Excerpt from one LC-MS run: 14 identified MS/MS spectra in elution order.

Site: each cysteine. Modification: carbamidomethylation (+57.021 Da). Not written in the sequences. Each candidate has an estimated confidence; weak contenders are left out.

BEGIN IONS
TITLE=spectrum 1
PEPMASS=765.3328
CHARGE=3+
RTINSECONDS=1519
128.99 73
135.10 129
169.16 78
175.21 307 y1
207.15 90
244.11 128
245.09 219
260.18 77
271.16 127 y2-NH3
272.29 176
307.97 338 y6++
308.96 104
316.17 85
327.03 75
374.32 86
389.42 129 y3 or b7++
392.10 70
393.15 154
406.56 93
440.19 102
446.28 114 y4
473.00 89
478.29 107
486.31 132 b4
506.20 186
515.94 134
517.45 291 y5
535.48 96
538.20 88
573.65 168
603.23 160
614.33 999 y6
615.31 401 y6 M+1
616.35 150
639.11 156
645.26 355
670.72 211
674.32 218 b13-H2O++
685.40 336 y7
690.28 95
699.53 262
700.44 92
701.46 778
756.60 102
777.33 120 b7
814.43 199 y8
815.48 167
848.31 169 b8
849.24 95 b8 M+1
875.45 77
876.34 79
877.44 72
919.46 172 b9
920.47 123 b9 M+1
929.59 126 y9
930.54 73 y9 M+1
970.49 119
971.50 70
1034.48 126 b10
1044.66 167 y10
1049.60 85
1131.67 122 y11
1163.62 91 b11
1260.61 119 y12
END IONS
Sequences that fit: {"AREEM[Oxidation]SGAADESDDEAPAGTIR": "99%"}
Modified residues: oxidation on M5
Observed mass: 2292.977 Da

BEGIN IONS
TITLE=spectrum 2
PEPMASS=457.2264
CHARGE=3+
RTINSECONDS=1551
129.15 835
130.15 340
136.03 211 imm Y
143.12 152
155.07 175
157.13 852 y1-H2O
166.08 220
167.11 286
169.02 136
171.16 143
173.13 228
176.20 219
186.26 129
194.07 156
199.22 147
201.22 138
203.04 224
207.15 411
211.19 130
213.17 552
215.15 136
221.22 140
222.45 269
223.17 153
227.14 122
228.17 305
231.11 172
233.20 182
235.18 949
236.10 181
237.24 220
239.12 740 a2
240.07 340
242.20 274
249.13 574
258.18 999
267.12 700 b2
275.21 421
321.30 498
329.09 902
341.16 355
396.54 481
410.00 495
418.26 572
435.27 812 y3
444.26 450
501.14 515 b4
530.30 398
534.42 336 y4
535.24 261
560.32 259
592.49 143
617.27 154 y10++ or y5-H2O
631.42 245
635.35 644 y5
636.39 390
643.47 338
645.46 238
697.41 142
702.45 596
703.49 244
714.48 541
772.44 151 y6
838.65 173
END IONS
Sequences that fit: {"HEFSPHTVPYR": "99%"}
Modified residues: none
Observed mass: 1368.657 Da

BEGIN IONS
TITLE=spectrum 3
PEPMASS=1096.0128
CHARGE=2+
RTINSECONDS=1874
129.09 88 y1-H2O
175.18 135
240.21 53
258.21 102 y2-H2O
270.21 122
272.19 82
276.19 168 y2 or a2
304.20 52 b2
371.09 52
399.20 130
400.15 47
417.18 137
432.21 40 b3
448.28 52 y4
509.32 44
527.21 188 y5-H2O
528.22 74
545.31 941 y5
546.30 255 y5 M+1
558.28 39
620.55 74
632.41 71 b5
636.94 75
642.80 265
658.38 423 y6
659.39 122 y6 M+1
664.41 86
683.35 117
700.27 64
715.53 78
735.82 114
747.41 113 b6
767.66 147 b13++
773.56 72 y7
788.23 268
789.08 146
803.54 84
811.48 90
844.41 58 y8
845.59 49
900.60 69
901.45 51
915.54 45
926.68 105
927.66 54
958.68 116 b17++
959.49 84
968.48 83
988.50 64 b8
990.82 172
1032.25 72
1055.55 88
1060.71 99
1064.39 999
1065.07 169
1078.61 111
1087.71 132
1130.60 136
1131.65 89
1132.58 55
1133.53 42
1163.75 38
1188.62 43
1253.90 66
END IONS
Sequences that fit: {"M[Oxidation]RQEADKLTEEADLPGDEK": "99%"}
Modified residues: oxidation on M1
Observed mass: 2190.011 Da

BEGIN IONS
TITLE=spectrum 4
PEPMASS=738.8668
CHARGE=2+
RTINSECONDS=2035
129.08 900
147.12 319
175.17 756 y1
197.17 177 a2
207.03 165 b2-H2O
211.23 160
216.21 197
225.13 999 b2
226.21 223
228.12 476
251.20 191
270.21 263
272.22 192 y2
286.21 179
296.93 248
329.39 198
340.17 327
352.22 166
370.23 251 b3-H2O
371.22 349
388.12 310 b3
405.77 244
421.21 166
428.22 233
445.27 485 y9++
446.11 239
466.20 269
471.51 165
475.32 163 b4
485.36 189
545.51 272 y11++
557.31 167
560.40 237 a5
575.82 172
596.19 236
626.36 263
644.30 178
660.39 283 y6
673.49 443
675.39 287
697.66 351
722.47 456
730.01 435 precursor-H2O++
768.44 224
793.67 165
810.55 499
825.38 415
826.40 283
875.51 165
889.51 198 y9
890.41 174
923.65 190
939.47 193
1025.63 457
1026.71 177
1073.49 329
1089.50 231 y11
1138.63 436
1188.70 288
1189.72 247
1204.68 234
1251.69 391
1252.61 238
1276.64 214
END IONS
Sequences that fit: {"HSYSLGATGAIM[Oxidation]PR": "99%"}
Modified residues: oxidation on M12
Observed mass: 1475.719 Da

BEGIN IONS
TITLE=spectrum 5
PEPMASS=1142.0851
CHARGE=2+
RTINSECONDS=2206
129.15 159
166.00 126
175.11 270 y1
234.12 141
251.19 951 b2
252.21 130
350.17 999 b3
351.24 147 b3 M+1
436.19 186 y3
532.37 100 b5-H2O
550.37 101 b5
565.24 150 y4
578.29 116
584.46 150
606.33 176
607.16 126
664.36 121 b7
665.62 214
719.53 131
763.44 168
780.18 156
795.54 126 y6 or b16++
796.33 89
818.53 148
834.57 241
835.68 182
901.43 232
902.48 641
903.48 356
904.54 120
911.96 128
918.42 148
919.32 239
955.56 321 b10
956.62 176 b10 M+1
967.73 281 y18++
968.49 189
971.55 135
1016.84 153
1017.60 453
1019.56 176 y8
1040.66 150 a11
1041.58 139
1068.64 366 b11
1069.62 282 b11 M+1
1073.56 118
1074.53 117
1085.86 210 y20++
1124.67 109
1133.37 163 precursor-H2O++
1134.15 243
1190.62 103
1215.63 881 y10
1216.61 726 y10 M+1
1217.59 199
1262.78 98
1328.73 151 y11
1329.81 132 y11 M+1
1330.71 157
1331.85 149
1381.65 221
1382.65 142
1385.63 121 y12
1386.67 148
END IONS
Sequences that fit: {"LHVISGGPHGIPVSHTEEFNR": "99%"}
Modified residues: none
Observed mass: 2282.156 Da

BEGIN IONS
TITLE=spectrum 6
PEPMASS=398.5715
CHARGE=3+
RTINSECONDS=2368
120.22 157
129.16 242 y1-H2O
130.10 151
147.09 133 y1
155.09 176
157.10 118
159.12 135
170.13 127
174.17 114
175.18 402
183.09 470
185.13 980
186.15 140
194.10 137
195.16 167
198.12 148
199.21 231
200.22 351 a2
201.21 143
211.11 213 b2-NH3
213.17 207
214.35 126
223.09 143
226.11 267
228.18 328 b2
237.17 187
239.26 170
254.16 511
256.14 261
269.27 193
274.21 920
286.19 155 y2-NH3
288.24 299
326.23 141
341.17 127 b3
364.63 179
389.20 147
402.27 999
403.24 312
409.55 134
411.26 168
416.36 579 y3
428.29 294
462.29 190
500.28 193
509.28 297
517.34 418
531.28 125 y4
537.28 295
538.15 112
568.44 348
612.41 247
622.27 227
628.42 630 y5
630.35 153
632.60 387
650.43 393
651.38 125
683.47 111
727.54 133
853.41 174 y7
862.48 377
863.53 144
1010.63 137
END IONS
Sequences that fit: {"LNIPQPDLRK": "90%"}
Modified residues: none
Observed mass: 1192.693 Da

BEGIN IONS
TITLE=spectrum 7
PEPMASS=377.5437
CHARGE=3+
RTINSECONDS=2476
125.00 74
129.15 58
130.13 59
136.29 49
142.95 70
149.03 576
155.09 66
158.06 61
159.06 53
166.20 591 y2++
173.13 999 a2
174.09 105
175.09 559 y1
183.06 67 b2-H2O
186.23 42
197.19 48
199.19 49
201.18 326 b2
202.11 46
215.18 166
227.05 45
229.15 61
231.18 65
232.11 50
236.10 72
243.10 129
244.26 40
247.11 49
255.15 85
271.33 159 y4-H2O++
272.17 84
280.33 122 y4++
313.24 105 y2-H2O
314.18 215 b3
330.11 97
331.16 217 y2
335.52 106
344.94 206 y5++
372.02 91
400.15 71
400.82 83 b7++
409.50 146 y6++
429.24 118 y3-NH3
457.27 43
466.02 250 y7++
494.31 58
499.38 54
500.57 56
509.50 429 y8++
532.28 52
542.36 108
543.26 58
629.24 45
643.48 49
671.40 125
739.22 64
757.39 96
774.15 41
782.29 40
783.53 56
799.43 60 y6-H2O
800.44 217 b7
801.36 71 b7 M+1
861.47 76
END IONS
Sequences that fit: {"LSLEELDRR": "99%"}
Modified residues: none
Observed mass: 1129.609 Da

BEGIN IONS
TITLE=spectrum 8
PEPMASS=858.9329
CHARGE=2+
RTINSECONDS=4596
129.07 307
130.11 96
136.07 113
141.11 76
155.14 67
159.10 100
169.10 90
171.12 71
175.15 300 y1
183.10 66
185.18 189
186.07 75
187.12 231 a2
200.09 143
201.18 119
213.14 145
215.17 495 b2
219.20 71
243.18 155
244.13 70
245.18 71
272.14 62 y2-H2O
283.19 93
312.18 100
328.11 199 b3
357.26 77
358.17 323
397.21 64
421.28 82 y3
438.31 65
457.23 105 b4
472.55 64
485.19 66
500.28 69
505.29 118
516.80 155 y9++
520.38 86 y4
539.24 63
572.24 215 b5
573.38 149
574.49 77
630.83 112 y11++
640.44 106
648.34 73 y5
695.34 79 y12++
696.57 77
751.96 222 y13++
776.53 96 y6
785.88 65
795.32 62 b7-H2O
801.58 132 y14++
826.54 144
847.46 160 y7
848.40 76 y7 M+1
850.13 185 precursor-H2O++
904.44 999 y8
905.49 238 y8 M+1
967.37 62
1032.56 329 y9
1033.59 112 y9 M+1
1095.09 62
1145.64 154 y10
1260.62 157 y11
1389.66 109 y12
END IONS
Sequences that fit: {"DVLEDLKGAQQVMDR": "99%"}
Modified residues: none
Observed mass: 1715.851 Da

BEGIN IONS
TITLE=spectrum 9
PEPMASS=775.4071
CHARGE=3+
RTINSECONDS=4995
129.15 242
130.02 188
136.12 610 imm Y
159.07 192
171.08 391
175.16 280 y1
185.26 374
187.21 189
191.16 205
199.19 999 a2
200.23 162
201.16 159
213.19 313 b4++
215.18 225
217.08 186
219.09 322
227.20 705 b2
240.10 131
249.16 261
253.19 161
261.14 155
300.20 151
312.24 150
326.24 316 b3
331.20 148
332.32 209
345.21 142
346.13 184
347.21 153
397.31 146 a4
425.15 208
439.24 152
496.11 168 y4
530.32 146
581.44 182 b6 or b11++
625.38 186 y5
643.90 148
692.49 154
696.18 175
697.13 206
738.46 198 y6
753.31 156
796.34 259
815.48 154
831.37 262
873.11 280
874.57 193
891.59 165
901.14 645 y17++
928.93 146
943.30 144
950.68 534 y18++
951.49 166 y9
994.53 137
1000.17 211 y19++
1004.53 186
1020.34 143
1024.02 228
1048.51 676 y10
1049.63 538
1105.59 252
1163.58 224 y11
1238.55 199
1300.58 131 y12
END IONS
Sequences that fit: {"LLVVVGPCSVHDPAAALEYASR": "99%"}
Modified residues: only the fixed ones
Observed mass: 2323.199 Da

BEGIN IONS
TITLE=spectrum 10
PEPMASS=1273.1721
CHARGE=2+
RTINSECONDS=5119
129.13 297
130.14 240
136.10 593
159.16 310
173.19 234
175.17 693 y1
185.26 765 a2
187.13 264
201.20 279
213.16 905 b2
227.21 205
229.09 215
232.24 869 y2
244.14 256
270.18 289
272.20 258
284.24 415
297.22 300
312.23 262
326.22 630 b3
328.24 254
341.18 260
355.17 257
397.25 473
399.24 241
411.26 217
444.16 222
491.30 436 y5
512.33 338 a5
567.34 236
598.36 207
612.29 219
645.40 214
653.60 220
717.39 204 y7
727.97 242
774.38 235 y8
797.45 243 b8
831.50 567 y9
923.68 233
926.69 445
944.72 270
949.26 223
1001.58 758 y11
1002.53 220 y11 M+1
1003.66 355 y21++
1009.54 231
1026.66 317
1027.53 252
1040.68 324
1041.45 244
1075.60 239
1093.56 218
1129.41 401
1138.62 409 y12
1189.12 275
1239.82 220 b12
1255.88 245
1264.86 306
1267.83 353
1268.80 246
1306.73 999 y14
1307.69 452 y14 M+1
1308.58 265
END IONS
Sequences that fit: {"VLLVDAGEQSNLPAHGIGGLLGSDGR": "99%"}
Modified residues: none
Observed mass: 2544.330 Da

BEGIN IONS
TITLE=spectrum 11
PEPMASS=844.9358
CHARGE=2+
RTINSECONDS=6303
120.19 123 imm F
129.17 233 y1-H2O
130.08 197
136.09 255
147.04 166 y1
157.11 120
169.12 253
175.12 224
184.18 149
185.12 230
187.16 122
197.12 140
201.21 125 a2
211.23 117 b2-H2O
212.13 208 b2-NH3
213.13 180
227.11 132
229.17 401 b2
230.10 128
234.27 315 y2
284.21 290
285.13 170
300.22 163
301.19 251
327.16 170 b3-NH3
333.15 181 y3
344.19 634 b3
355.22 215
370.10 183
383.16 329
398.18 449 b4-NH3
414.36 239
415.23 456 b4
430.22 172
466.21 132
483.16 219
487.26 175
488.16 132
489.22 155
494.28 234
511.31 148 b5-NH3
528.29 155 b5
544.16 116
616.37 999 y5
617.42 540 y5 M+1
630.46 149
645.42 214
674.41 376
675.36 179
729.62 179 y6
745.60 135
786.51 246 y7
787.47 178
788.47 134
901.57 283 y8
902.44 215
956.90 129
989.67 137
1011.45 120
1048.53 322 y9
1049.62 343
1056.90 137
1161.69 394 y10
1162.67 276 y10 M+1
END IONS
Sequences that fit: {"NNDALLFDGLPWVSK": "99%"}
Modified residues: none
Observed mass: 1687.857 Da

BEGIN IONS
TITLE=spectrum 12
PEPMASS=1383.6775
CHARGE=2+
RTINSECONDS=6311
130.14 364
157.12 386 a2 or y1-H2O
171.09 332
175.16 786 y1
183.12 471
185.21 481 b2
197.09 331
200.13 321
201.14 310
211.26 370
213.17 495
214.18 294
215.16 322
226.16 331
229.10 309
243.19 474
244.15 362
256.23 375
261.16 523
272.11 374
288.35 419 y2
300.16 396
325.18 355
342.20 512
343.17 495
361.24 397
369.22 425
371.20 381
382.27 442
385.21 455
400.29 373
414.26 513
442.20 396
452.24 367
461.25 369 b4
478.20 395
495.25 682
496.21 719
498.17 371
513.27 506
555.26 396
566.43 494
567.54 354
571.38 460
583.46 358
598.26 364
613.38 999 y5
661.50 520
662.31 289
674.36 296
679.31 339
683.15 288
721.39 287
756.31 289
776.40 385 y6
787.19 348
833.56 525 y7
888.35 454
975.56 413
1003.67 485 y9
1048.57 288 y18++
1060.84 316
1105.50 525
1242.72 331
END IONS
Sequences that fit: {"ALFEPIMTQTDQICDGIGYPVELR": "90%"}
Modified residues: only the fixed ones
Observed mass: 2765.340 Da

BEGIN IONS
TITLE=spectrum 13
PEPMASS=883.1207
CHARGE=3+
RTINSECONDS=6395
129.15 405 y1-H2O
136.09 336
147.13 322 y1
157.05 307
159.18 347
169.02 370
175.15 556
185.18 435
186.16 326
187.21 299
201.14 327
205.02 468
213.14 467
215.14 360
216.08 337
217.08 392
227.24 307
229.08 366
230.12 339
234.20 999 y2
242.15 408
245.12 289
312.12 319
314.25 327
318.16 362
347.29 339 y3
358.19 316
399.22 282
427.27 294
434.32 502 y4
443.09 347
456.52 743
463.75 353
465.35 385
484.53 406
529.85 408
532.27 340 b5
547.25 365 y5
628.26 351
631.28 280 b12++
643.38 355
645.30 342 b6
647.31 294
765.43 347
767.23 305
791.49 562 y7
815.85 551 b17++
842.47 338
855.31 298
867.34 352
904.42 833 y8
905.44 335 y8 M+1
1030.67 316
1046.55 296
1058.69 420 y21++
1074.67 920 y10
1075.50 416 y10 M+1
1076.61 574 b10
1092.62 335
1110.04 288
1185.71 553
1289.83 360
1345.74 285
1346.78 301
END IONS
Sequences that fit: {"APDFTIDSTQIAGGAQGLLDEISISK": "90%"}
Modified residues: none
Observed mass: 2646.340 Da

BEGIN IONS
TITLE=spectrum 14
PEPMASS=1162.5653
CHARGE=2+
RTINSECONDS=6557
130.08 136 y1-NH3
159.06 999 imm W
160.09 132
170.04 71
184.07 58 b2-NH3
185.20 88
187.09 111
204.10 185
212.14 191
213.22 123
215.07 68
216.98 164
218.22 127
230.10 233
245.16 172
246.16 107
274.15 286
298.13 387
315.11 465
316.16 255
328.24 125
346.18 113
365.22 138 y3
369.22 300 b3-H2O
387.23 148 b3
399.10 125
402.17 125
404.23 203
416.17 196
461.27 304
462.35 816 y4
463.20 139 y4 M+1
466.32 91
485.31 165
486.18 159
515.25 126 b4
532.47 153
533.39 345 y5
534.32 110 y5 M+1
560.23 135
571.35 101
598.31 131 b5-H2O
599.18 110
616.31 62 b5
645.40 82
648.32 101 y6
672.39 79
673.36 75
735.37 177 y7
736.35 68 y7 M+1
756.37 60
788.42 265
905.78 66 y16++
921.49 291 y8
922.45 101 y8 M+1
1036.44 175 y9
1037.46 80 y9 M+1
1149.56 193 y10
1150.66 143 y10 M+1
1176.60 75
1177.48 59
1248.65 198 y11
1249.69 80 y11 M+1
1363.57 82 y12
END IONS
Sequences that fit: {"LSWQTPFTDVLDWSDAPFAK": "99%"}
Modified residues: none
Observed mass: 2323.116 Da

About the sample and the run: The sample comes from Mycolicibacterium smegmatis. Whole-cell proteomics of Mycobacterium smegmatis wild type and a nagA deletion mutant grown in 7H9 medium to mid-exponential phase. The study asks how loss of the GlcNAc-6-P deacetylase NagA changes cell wall related protein abundance. The sample: material: whole cells; medium: Middlebrook 7H9; time: mid-exponential phase (OD600 0.8); genotype: wild type. Protease for the digest: trypsin. The data come from Orbitrap Fusion. Low-resolution MS/MS; allow 0.5 m/z on fragment masses.